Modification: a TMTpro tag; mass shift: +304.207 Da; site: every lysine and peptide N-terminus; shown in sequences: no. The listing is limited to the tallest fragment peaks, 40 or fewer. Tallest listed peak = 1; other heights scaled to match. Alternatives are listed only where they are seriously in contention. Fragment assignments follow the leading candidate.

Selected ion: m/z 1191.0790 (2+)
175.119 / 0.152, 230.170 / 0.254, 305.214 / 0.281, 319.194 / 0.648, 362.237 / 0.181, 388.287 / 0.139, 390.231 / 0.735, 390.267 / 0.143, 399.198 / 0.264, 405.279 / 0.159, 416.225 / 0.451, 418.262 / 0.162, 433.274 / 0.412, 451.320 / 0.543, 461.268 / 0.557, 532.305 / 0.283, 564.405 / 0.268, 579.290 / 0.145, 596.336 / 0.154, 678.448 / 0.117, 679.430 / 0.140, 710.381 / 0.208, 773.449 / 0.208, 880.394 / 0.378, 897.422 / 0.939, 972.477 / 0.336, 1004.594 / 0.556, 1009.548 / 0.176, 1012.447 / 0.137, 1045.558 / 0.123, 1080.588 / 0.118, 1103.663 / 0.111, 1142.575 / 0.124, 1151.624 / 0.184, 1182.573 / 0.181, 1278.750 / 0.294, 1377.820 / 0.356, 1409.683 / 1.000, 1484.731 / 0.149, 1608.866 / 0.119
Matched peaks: 175.119 y1, 416.225 y4, 579.290 y5, 897.422 y7, 1012.447 y8, 1409.683 y12, 433.274 b1, 596.336 b2, 710.381 b3, 972.477 b5, 1142.575 b7, 1484.731 b10, 399.198 y4-NH3, 880.394 y7-NH3, 405.279 a1, 1182.573 precursor-NH3^2+, 305.214 tag ion
Leading candidate: QYNFDGLNLDW[Trp->Kynurenin]QYPGSR [strong, 90%]
Elemental formula: C101[13C]7H154N26[15N]2O33 | Mass error: +1.1 ppm | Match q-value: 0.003 | Measured neutral mass: 2380.143 Da

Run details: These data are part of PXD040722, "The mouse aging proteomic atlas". Material from Mus musculus was analysed. Proteomic atlas of aging across eight mouse tissues (aorta, brain, heart, kidney, liver, lung, gastrocnemius muscle, abdominal skin) from male mice aged 6, 15, 24 and 30 months, with 4 biological replicates per age. Whole-tissue lysates and, for five tissues, a low-soluble protein-enriched fraction were analysed with TMT16plex labelling, so each multiplexed run combines all ages. Sample details: strain: C57BL/6J; genotype: wild type; mixed in run: ages 6, 15, 24 and 30 months. Protease for the digest: trypsin. Analysis was carried out on Orbitrap Fusion Lumos.